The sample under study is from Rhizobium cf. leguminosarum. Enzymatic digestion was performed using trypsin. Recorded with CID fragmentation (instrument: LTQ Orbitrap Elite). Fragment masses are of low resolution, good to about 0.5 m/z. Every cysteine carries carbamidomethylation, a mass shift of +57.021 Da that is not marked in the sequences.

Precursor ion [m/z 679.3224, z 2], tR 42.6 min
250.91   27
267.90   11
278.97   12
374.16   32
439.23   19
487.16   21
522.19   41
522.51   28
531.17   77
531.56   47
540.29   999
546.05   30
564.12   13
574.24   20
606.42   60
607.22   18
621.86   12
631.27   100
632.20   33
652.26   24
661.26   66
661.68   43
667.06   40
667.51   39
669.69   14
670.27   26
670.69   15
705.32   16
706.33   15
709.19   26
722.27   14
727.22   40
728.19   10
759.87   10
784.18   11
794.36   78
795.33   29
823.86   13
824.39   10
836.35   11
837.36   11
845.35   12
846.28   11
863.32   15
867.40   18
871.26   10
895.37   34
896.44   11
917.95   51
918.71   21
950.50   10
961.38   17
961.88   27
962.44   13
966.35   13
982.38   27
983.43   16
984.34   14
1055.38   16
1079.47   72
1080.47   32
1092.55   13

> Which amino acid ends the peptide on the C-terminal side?
Arginine (R).

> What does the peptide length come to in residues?
Peptide length = 12 residues.

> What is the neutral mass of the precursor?
It is 1356.630 Da, since (m/z − 1.00728) × 2 gives that value.

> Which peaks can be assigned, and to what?
374.16 -> y3, 487.16 -> y4, 540.29 -> y10++, 546.05 -> b5-H2O, 631.27 -> y6, 632.20 -> y6 iso1, 670.27 -> precursor-H2O++, 709.19 -> b6-H2O, 727.22 -> b6, 728.19 -> b6 iso1, 794.36 -> y7, 795.33 -> y7 iso1, 895.37 -> y8, 896.44 -> y8 iso1, 982.38 -> y9, 983.43 -> y9 iso1, 1079.47 -> y10, 1080.47 -> y10 iso1

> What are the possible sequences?
DYPSTYGSLAQR
Confidence in the match: firm

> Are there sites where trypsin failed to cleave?
There are none.